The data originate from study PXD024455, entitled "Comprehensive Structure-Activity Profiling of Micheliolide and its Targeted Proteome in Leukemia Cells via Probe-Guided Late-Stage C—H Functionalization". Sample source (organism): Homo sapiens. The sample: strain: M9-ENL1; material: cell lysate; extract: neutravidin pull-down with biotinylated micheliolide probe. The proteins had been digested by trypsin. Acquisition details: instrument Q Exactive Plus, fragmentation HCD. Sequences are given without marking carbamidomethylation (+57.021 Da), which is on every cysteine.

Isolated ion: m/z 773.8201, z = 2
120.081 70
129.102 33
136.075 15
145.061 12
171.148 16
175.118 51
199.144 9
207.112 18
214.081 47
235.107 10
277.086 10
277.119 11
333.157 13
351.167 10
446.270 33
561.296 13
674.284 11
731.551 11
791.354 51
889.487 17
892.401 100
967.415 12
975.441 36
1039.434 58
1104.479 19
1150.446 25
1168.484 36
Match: GSSFEM[Oxidation]TDDDSAIR
Match confidence: very strong
Alternatives: none
Modified residues: oxidation on M6
Elemental formula: C61H95N17O28S
Calculated monoisotopic mass: 1545.6253 Da
Precursor mass error: +0.2 ppm
Matched intensity: 77%
Species: Homo sapiens
Order not shown by the fragments: G1-S2, S3-F4, S11-I13
Assigned peaks: 120.08 imm. F | 145.06 b2 | 175.12 y1 | 207.11 int SF-CO | 214.08 b3-H2O | 235.11 int SF | 277.09 int EM[Oxidation] | 277.12 int FE | 446.27 y4 | 561.30 y5 | 791.35 y7 | 892.40 y8 | 975.44 y9-CH4SO | 1039.43 y9 | 1104.48 y10-CH4SO | 1168.48 y10